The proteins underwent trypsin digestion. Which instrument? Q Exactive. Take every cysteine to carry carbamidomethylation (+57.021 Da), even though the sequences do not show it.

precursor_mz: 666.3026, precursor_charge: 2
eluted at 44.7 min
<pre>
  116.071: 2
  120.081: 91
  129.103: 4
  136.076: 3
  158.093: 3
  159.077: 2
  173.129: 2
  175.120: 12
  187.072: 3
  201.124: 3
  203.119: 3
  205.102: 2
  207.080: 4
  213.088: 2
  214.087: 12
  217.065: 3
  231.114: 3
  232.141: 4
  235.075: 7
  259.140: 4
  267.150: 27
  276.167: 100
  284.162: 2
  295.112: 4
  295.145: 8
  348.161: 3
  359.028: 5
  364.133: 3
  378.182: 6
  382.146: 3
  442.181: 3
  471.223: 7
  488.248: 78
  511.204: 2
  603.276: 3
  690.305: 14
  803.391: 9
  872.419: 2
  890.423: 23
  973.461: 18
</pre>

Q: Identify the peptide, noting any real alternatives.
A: FFM[Oxidation]SLSDPDTR - 99%

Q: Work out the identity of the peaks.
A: y2 276.17; imm. F 120.08; y4 488.25; a2 267.15; y8 890.42; y9-CH4SO 973.46; y6 690.31; y1 175.12; y7 803.39; b2 295.15; y4-NH3 471.22; internal M[Oxidation]S 235.08; b3-CH4SO 378.18; internal FM[Oxidation] 295.11; y2-NH3 259.14; internal M[Oxidation]S-CO 207.08; y5 603.28; internal SL 201.12; internal M[Oxidation]S-H2O 217.07; y1-NH3 158.09; internal FM[Oxidation]S-H2O 364.13; b3 442.18; internal M[Oxidation]SL 348.16; internal FM[Oxidation]S 382.15; internal SL-CO 173.13; internal DP 213.09; y8-H2O 872.42; b4-H2O 511.20

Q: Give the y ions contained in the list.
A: y1, y2, y4, y5, y6, y7 and y8.

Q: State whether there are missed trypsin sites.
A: None.

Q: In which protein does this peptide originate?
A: Pyruvate:ferredoxin (Flavodoxin) oxidoreductase (HMPREF9195_00206, A0AA87NRN2, Treponema medium), residues 793 to 803.

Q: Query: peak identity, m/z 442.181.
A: The m/z 442.181 peak is b3, meaning the first 3 residues (FFM), charge 1+.